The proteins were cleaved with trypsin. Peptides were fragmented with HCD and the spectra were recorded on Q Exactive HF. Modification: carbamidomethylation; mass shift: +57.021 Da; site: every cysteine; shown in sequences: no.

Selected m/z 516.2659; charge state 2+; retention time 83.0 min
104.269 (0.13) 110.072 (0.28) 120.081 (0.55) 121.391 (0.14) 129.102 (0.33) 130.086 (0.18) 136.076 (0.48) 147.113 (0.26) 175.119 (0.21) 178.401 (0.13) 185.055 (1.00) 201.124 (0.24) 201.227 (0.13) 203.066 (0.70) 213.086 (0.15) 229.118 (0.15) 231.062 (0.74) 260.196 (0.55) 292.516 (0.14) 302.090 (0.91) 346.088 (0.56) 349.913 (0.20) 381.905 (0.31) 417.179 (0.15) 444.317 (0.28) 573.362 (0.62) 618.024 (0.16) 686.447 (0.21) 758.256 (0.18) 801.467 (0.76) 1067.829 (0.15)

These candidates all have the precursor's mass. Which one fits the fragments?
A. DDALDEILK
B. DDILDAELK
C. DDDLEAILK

Option C. Count of matched b and y ions: 4 for A, 4 for B and 8 for C.

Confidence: firm
Peak annotations:
ion	m/z
y(1)	147.113
y(2)	260.196
y(4)	444.317
y(5)	573.362
y(6)	686.447
y(7)	801.467
b(2)	231.062
b(3)	346.088
y(1)-H2O	129.102
y(1)-NH3	130.086
a(2)	203.066
internal DL-CO	201.124
internal DL	229.118